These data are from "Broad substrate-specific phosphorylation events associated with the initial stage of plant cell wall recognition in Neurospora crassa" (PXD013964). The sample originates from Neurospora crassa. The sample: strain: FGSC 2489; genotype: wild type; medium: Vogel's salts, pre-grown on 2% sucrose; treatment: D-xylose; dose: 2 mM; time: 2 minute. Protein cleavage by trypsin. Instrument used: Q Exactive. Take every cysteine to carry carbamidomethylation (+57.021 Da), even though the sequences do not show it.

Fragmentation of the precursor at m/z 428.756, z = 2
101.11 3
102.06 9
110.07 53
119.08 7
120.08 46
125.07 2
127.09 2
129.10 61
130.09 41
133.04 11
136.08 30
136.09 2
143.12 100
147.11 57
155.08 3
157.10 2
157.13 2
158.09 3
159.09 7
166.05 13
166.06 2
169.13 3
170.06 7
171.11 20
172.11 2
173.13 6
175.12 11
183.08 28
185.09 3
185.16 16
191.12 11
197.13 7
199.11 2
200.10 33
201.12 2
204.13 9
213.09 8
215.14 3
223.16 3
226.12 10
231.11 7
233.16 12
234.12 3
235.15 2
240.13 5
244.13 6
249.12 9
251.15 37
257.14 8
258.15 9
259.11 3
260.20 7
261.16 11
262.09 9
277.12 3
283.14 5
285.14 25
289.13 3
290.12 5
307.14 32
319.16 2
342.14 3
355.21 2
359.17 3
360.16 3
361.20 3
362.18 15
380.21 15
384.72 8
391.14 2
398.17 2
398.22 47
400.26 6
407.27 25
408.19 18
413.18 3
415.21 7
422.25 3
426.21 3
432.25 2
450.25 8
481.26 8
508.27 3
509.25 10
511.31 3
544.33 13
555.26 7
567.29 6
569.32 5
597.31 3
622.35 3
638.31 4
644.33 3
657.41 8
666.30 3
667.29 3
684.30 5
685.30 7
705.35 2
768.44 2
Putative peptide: AQLHFIK
Probability: 60%
Identified fragments: 101.11 = Imm-K | 110.07 = Imm-H | 120.08 = Imm-F | 129.10 = y(1)-H2O | 130.09 = y(1)-NH3 | 147.11 = y(1) | 172.11 = a(2) | 183.08 = b(2)-NH3 | 200.10 = b(2) | 260.20 = y(2) | 384.72 = y(6)-NH3++ | 398.22 = internal-LHF | 407.27 = y(3) | 422.25 = a(4) | 450.25 = b(4) | 511.31 = internal-LHFI | 544.33 = y(4) | 569.32 = a(5) | 597.31 = b(5) | 657.41 = y(5) | 768.44 = y(6)-NH3